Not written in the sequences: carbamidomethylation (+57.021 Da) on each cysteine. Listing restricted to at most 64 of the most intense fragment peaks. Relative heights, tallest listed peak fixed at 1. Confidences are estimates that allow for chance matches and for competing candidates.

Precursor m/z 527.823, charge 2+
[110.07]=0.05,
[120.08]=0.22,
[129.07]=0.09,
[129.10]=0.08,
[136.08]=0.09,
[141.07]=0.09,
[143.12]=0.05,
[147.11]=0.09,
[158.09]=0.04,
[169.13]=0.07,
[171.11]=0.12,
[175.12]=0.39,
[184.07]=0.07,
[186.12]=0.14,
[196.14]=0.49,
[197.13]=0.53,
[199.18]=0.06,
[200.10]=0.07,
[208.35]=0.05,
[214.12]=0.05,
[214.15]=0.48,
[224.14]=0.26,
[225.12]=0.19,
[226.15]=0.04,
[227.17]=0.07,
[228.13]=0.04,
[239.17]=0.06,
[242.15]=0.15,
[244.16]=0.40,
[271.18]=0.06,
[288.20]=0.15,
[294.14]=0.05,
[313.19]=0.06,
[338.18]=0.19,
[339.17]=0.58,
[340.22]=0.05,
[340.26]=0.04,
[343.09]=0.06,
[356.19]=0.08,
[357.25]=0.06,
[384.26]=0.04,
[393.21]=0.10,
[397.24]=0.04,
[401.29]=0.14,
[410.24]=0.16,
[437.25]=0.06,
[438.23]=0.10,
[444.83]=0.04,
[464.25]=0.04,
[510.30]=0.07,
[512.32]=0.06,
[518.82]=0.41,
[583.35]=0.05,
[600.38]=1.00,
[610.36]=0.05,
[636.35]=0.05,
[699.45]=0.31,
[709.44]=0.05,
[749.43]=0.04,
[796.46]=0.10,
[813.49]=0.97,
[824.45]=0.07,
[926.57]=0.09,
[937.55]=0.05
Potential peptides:
1) QLNVAQLLR - 99%
Modified residues: none; Calculated monoisotopic mass: 1053.6295 Da; Matched intensity: 67%; Stretches of unproven order: A5-Q6
Peak labels: 600.38 is y5 | 813.49 is y7 | 339.17 is b3-NH3 | 214.15 is a2 | 518.82 is precursor-H2O(2+) | 175.12 is y1 | 699.45 is y6 | 224.14 is b2-H2O | 225.12 is b2-NH3 | 338.18 is b3-H2O | 242.15 is b2 | 288.20 is y2 | 186.12 is internal-NV-CO | 401.29 is y3 | 171.11 is internal-VA | 796.46 is y7-NH3 | 438.23 is b4-NH3 | 926.57 is y8 | 356.19 is b3 | 227.17 is internal-LL | 200.10 is internal-AQ | 437.25 is b4-H2O | 512.32 is y4-NH3 | 313.19 is internal-AQL | 199.18 is internal-LL-CO | 271.18 is y2-NH3 | 636.35 is b6-H2O | 214.12 is internal-NV | 143.12 is internal-VA-CO | 583.35 is y5-NH3 | 158.09 is y1-NH3 | 228.13 is internal-LN | 384.26 is y3-NH3 | 749.43 is b7-H2O

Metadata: The proteins were cleaved with trypsin. Instrument used: Q Exactive. Fragmentation used: HCD.